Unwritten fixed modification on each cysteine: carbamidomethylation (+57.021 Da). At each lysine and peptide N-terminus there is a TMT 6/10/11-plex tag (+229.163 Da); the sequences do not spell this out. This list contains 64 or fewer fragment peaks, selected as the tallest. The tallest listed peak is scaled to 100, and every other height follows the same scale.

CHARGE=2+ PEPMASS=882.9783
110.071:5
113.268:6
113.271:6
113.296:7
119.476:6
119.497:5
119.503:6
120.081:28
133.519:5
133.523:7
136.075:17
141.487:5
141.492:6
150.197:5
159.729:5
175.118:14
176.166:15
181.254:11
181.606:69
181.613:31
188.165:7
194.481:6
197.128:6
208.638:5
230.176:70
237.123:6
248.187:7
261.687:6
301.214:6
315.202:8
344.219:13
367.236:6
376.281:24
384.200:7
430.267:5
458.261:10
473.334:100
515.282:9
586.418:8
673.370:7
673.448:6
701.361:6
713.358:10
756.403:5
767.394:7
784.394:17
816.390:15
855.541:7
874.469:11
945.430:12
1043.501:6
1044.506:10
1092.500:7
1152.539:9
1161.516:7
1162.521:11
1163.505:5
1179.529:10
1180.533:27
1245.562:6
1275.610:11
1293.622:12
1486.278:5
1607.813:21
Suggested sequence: NNGWDEFSIPK [almost certain, 99%]
Modified residues: only the fixed ones; Formula: C75[13C]8H123N17[15N]2O23; Monoisotopic mass: 1763.9248 Da; Precursor error: +9.7 ppm; Bonds covered: 10 of 10; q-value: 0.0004; Precursor neutral mass: 1763.942 Da; Termini: one end was not made by the enzyme; Order not shown by the fragments: none
Fragment assignments: 376.28 -> y1 +K, 473.33 -> y2 +P, 586.42 -> y3 +I, 673.45 -> y4 +S, 344.22 -> b1 +N, 458.26 -> b2 +N, 515.28 -> b3 +G, 701.36 -> b4 +W, 816.39 -> b5 +D, 945.43 -> b6 +E, 1092.50 -> b7 +F, 1179.53 -> b8 +S, 1161.52 -> b8-H2O, 1162.52 -> b8-NH3, 1275.61 -> b9-NH3, 430.27 -> a2, 673.37 -> a4, 874.47 -> p-NH3^2, 120.08 -> imm(F)

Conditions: Origin (species): Escherichia coli. Digestion: trypsin. The spectra come from Orbitrap Fusion, and fragmentation was by HCD.